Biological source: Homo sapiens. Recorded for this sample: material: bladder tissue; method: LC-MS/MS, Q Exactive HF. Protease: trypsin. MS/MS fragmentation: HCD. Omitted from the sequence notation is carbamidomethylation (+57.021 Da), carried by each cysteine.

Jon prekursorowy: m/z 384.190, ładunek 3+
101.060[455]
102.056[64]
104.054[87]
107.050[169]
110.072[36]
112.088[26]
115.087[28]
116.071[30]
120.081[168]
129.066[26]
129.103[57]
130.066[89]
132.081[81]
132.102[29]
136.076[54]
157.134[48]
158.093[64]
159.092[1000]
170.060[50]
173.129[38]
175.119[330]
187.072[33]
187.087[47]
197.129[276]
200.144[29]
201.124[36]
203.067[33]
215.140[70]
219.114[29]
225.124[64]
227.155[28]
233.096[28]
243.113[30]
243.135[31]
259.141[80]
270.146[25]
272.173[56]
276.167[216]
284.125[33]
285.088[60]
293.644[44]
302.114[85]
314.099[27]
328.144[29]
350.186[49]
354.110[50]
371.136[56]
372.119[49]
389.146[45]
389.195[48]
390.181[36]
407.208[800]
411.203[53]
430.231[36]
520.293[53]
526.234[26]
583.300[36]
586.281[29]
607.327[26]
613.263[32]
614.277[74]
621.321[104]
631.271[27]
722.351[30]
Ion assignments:
a1: 102.056
imm. M: 104.054
imm. R-NH3: 112.088
y1-NH3: 158.093
imm. W: 159.092
int(SI-CO): 173.129
y1: 175.119
int(SI): 201.124
int(DS): 203.067
a2: 215.140
b2-H2O: 225.124
int(MT): 233.096
b2: 243.135
y2-NH3: 259.141
y2: 276.167
int(WD): 302.114
int(WDS-H2O): 371.136
int(WDS): 389.146
y3-H2O: 389.195
y3-NH3: 390.181
y3: 407.208
b3-H2O: 411.203
y4: 520.293
b4-H2O: 526.234
y5: 607.327
b5-H2O: 613.263
b5: 631.271
y6: 722.351
Best hit: ELWDSIMTR (prob. 99%)
Molecular formula: C50H79N13O16S
Calculated mass: 1149.5488 Da
Share of listed intensity explained: 58%
Protein's organism: Homo sapiens